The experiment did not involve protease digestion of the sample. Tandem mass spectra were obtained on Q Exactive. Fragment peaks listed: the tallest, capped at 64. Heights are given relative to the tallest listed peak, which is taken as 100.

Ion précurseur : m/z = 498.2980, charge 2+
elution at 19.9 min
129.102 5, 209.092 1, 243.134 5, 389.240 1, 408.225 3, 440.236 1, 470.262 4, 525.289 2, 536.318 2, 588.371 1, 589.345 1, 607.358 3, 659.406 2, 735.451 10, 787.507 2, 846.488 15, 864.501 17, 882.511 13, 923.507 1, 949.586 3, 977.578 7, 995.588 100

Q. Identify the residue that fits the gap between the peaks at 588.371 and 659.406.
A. The difference is 71.035, which corresponds to alanine (A), residue mass 71.037.

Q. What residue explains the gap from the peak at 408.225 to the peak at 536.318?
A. The observed gap, 128.093, agrees with the residue mass of lysine (K), 128.095.

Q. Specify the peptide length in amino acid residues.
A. Residue count: 9.

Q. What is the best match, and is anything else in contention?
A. [Gln->pyro-Glu]-QPKAKAKEL [almost certain]

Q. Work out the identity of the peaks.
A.
y3: 389.240
y5: 588.371
y6: 659.406
y7: 787.507
b2: 209.092
b4: 408.225
b5: 536.318
b6: 607.358
b7: 735.451
b8: 864.501
y2-H2O: 243.134
b6-H2O: 589.345
b8-H2O: 846.488
prec: 995.588

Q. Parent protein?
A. Cytoskeleton-associated protein 5 (CKAP5, Q14008), residues 100 to 108.

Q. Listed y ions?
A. y3, y5, y6 and y7.

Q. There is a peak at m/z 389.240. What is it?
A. m/z 389.240 represents y3, namely the last 3 residues (KEL), charge 1+.

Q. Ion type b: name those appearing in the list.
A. b2, b4, b5, b6, b7 and b8.